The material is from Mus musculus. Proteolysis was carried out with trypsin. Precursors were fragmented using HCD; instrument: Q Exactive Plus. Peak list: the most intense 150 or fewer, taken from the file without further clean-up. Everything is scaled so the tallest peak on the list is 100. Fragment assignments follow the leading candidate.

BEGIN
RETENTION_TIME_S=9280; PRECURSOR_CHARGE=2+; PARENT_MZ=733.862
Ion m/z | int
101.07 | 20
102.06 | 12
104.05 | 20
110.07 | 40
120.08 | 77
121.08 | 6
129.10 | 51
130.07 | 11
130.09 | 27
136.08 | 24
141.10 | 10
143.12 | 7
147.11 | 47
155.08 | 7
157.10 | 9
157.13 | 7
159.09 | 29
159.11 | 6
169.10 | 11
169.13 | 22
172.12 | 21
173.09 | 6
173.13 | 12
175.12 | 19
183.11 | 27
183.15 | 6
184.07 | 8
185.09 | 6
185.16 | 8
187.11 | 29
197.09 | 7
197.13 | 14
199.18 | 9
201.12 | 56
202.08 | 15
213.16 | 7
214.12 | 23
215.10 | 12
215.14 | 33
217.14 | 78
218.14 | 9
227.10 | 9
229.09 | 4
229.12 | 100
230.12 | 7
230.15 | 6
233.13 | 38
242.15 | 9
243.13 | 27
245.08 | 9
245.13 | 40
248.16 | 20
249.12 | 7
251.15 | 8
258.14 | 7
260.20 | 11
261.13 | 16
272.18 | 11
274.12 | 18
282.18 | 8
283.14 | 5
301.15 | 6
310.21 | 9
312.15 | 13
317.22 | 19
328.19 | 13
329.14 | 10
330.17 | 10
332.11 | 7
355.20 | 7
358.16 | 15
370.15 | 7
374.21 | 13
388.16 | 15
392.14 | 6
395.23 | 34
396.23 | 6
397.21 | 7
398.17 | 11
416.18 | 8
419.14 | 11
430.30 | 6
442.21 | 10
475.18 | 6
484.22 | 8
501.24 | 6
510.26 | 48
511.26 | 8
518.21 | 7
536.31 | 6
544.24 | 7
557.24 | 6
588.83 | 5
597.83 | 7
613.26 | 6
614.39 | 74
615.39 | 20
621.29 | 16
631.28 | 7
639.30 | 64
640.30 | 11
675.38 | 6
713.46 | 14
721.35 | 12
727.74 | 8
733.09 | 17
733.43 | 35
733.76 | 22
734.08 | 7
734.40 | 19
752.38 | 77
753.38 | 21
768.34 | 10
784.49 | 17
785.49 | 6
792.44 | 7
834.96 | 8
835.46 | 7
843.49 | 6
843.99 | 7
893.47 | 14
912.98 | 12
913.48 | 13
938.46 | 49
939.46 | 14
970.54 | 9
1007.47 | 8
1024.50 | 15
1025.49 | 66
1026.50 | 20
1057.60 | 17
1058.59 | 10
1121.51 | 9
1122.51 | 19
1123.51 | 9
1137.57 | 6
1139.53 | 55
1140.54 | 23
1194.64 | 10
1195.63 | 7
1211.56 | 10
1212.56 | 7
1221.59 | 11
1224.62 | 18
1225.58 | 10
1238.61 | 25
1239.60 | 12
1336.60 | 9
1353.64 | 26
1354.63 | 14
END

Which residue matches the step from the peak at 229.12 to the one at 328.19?
The two peaks differ by 99.07; this matches valine (V), residue mass 99.07.

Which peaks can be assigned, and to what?
147.11: y1 +K
248.16: y2 +T
395.23: y3 +F
510.26: y4 +N[Deamidated]
639.30: y5 +E
752.38: y6 +I
938.46: y7 +W
1025.49: y8 +S
1139.53: y9 +N
1238.61: y10 +V
1353.64: y11 +D
229.12: b2 +ID
328.19: b3 +V
129.10: y1-18
130.09: y1-17
230.15: y2-18
621.29: y5-18
1007.47: y8-18
1122.51: y9-17
1336.60: y11-17
201.12: a2
184.07: int NS-18
187.11: int DV-28
202.08: int NS
214.12: int VN
215.10: int DV
215.14: int IE-28
243.13: int IE
245.08: int EN[Deamidated]
249.12: int FT
274.12: int SW
283.14: int VNS-18
301.15: int VNS
329.14: int DVN
358.16: int IEN[Deamidated]
370.15: int NSW-18
388.16: int NSW
392.14: int EN[Deamidated]F
416.18: int DVNS
501.24: int NSWI
544.24: int WIEN[Deamidated]
102.06: Imm-E
120.08: Imm-F
159.09: Imm-W
121.08: Imm-F+i
230.12: b2+i
396.23: y3+i
511.26: y4+i
640.30: y5+i
753.38: y6+i
939.46: y7+i
1026.50: y8+i
1123.51: y9-17+i
1140.54: y9+i
1239.60: y10+i
1354.63: y11+i

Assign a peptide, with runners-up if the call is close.
IDVNSWIEN[Deamidated]FTK
ID confidence: high